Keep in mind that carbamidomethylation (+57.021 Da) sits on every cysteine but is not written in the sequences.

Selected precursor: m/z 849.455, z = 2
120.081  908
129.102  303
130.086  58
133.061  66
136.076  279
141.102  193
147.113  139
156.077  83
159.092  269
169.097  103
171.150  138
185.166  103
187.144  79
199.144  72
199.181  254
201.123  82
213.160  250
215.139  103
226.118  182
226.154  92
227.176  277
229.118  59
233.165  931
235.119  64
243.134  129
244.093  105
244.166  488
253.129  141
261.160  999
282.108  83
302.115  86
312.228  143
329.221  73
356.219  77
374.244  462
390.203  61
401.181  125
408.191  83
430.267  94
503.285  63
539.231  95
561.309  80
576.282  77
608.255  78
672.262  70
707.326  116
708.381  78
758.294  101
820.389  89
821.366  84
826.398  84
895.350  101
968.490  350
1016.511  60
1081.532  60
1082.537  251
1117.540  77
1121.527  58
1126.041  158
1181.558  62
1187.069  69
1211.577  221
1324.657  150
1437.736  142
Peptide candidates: {"FILLENPYFMSVPK": "very high"}
Molecular formula: C83H124N16O20S
Theoretical neutral mass: 1696.8899 Da
Matched intensity: 65%
Bond coverage: 10 of 13
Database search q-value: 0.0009
Precursor neutral mass: 1696.895 Da
Residues the ladder does not order: F1-I2, P7-Y8, S11-V12
Fragment assignments:
120.08 immonium F
129.10 y1-H2O
130.09 y1-NH3
136.08 immonium Y
147.11 y1
199.18 internal IL-CO
215.14 internal LE-CO
226.15 y2-H2O
227.18 internal IL
233.17 a2
243.13 internal LE
244.09 internal EN
244.17 y2
261.16 b2
356.22 internal LLE
374.24 b3
408.19 internal PYF
430.27 y4
539.23 internal PYFM
561.31 y5
708.38 y6
968.49 y8
1082.54 y9
1211.58 y10
1324.66 y11
1437.74 y12

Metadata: The biological source of the sample is Nematostella vectensis. Proteins were proteolysed with trypsin. Instrument used: Q Exactive. Fragmentation used: HCD.